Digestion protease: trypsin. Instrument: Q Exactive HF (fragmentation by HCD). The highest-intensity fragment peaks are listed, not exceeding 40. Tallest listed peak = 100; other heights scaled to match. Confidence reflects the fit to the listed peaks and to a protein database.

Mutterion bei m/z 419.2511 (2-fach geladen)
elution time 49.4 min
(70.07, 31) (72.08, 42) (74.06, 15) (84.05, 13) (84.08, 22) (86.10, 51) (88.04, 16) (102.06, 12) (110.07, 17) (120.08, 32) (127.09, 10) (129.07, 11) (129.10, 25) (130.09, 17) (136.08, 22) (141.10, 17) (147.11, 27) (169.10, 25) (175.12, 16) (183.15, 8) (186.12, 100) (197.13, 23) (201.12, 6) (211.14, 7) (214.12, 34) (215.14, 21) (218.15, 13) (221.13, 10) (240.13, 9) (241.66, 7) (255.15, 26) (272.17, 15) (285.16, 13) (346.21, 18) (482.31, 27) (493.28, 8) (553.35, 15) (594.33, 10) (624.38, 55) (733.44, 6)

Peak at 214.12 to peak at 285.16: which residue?
The residue mass of alanine (A) is 71.04, which matches the gap of 71.04.

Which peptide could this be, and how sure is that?
NVAAPIPR
Posterior probability: 99%

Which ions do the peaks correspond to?
a2 186.12; y6 624.38; immonium L/I 86.10; immonium V 72.08; b2 214.12; immonium P 70.07; y4 482.31; y2-NH3 255.15; internal AP 169.10; internal AP-CO 141.10; y1 175.12; y5 553.35; y2 272.17; b3 285.16; internal AAP 240.13; internal PI-CO 183.15; y4^2+ 241.66; internal PI 211.14

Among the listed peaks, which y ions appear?
y1, y2, y4, y5 and y6.

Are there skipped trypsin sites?
Count: 0.